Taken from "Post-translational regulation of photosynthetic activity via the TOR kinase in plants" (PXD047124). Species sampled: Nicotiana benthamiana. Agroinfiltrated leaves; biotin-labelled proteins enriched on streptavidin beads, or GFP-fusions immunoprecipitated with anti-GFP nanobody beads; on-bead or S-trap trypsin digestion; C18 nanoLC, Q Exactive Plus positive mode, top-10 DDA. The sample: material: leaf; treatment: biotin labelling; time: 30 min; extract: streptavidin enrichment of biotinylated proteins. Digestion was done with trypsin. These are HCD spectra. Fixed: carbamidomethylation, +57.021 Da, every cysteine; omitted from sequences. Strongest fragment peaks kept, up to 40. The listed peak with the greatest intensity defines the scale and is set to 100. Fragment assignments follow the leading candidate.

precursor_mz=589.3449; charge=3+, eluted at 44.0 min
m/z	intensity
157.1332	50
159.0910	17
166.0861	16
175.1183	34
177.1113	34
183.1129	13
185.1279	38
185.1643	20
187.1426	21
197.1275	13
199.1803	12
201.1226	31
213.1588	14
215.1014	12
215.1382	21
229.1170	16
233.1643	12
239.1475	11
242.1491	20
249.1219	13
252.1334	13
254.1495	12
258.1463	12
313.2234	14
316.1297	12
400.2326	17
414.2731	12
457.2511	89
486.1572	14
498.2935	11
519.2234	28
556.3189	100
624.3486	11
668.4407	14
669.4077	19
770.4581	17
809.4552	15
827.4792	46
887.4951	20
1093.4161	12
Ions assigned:
175.1183  y1+ +R
400.2326  y3+ +PQ
457.2511  y4+ +G
556.3189  y5+ +V
669.4077  y6+ +I
770.4581  y7+ +T
827.4792  y8+ +G
185.1279  b2+ +AL
242.1491  b3+ +G
809.4552  y8-H2O+
157.1332  a2+
185.1643  internal IV-CO
187.1426  internal LT-CO
197.1275  internal LT-H2O
201.1226  internal DI-CO
213.1588  internal IV
215.1014  internal VD
215.1382  internal LT
229.1170  internal DI
254.1495  internal VGP
258.1463  internal TGV
Plausible peptides:
* ALGVDILTGVGTIVGPQR (high, 99%)
Modifications: none; Formula: C78H136N22O24; Calculated monoisotopic mass: 1765.0098 Da; Precursor mass error: +1.7 ppm; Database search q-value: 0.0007; Observed mass: 1765.013 Da; Order not fixed by the main ion series: A1-L2, V4-V10, P16-Q17